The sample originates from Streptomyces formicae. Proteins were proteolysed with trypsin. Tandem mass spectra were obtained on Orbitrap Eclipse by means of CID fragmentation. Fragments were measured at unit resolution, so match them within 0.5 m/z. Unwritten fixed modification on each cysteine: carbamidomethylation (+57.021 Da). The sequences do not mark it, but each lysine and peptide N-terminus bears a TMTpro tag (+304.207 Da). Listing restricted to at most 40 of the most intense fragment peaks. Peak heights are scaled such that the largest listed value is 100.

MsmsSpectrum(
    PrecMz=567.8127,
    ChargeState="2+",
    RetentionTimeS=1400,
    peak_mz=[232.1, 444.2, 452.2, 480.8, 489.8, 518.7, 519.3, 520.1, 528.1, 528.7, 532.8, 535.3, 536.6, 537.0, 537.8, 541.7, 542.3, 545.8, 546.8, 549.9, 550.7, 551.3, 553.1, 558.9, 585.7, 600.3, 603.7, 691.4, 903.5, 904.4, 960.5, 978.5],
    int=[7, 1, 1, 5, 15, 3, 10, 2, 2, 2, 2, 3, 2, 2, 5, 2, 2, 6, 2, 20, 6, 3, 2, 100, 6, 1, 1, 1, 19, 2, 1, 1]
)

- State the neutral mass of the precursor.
  M = (m/z − 1.00728) × 2 = 1133.611 Da.

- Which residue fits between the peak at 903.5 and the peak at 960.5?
  A gap of 57.0 fits glycine (G), residue mass 57.0.

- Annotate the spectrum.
  232.1 → y2
480.8 → b6++
535.3 → b2
558.9 → p-H2O++
903.5 → b5
904.4 → b5 isotope
960.5 → b6

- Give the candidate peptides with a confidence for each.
  TERPDGR (fairly high)

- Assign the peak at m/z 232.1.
  That's y2 at m/z 232.1, in other words the last 2 residues (GR), charge 1+.

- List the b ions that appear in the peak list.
  b2, b5 and b6.

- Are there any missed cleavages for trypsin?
  The peptide contains none.

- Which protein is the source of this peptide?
  Aminopeptidase N (KY5_1178, A0A291Q3X4), residues 216 to 222.